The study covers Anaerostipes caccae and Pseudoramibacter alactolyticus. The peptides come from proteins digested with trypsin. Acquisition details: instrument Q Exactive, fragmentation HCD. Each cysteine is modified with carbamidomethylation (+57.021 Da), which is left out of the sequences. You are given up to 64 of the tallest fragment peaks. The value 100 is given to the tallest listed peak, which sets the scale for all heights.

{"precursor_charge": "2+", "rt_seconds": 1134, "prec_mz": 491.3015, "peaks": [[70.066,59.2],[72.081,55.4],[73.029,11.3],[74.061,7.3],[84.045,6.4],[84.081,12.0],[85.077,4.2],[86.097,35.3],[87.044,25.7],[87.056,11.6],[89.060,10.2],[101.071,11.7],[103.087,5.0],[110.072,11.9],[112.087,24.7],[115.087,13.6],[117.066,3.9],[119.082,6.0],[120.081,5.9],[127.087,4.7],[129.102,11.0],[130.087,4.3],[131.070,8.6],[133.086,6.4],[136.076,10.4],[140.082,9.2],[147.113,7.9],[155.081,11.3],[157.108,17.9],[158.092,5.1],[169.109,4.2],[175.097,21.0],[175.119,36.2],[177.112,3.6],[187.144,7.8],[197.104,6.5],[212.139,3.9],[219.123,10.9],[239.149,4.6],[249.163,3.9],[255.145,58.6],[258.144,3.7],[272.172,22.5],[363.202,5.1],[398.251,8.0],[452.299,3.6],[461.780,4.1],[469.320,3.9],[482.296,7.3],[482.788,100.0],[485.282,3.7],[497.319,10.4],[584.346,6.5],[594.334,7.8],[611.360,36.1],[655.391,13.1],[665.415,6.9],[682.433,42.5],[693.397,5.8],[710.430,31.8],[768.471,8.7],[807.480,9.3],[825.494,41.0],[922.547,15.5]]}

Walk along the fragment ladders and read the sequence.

Neutral precursor mass: 980.588 Da, from m/z 491.3015 at charge 2+.

y series, C-terminal residue first, counted from water plus a proton (19.018):
y1 175.119: +156.101 = R
y2 272.172: +97.053 = P
y4 485.282: +213.110 = perhaps G + R, or N + V (order unknown)
y5 584.346: +99.064 = V
y6 655.391: +71.045 = A
y7 768.471: +113.080 = L/I
y8 825.494: +57.023 = G
Gap between the last y ion and the whole peptide (MH+): 156.10 = R

b series, N-terminal end first, starting from the mass of a proton (1.007):
b? 398.251: +397.244 = an open gap
b? 497.319: +99.068 = V
b? 611.360: +114.041 = N
b? 710.430: +99.070 = V
b? 807.480: +97.050 = P
Final b -> MH+ less water: 156.11 = R

The sequence assigned to this spectrum is RGIAVNVPR, and its computed mass is 980.588 Da. The mass differences alone cannot distinguish L from I.

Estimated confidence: high, 99%
What each peak is: 175.119 [y1], 272.172 [y2], 485.282 [y4], 584.346 [y5], 655.391 [y6], 768.471 [y7], 825.494 [y8], 398.251 [b4], 497.319 [b5], 249.163 [b5++], 611.360 [b6], 710.430 [b7], 807.480 [b8], 157.108 [y1-H2O], 158.092 [y1-NH3], 255.145 [y2-NH3], 197.104 [b2-NH3], 594.334 [b6-NH3], 693.397 [b7-NH3], 469.320 [a5], 682.433 [a7], 482.296 [parent-H2O++], 482.788 [parent-NH3++], 70.066 [immonium P], 72.081 [immonium V], 86.097 [immonium L/I], 87.056 [immonium N], 112.087 [immonium R-NH3]